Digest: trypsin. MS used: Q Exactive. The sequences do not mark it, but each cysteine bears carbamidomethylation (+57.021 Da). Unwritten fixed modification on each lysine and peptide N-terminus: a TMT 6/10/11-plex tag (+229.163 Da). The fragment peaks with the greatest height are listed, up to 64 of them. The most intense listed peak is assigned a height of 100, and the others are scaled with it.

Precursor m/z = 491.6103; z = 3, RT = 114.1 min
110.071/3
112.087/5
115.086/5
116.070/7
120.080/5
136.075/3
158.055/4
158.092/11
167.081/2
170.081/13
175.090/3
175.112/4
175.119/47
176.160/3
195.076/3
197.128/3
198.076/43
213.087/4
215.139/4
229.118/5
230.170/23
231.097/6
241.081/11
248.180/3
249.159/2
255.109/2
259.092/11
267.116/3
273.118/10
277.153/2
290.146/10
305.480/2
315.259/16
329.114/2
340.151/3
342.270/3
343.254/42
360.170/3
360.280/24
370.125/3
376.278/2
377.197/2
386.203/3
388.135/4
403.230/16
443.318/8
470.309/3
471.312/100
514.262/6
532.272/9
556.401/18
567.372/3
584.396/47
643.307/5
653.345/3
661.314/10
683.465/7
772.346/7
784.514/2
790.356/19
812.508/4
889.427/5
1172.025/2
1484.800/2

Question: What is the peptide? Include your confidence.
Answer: IQLVEEELDR
Confidence: secure, 99%
Other possibilities: none

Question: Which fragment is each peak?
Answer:
y1 175.119
y2 290.146
y3 403.230
y4 532.272
y5 661.314
y6 790.356
y7 889.427
b1 343.254
b2 471.312
b3 584.396
b4 683.465
b5 812.508
y1-NH3 158.092
y2-NH3 273.118
y3-NH3 386.203
y4-H2O 514.262
y5-H2O 643.307
y6-H2O 772.346
b3-NH3 567.372
a1 315.259
a2 443.318
a3 556.401
a5 784.514
VE internal 229.118
EE-CO internal 231.097
EE-H2O internal 241.081
EE internal 259.092
EEE-H2O internal 370.125
EEE internal 388.135
R-NH3 immonium 112.087
whole tag 230.170